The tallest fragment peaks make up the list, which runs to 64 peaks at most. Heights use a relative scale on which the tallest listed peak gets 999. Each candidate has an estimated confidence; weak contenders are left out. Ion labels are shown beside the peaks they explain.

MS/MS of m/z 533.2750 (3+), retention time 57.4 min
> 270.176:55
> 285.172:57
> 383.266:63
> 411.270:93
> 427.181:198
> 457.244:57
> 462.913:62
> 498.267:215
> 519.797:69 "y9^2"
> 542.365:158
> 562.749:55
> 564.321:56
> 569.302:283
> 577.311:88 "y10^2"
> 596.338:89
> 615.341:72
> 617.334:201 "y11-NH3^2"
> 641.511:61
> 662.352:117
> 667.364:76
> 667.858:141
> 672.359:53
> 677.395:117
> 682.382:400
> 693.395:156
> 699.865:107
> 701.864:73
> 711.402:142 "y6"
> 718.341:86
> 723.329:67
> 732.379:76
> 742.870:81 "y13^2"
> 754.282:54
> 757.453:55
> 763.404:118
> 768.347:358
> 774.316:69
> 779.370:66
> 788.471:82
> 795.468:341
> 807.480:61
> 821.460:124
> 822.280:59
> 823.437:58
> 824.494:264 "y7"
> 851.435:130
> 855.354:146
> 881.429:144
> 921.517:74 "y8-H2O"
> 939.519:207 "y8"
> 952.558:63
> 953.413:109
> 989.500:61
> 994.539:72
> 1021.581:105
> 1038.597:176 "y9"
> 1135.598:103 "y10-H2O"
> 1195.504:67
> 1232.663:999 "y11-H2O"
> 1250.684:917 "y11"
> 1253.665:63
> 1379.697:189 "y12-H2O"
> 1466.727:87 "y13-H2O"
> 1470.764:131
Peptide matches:
1. ISM(+15.99)PDVDLHMK(+14.02)GPK: 0.30
2. anything else: 0.70
Precursor neutral mass: 1596.803 Da

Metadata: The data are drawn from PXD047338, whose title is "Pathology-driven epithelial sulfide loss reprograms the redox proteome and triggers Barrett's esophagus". Species: Homo sapiens. Sample conditions: material: esophageal biopsy. Digest: trypsin. The instrument used was timsTOF Pro 2.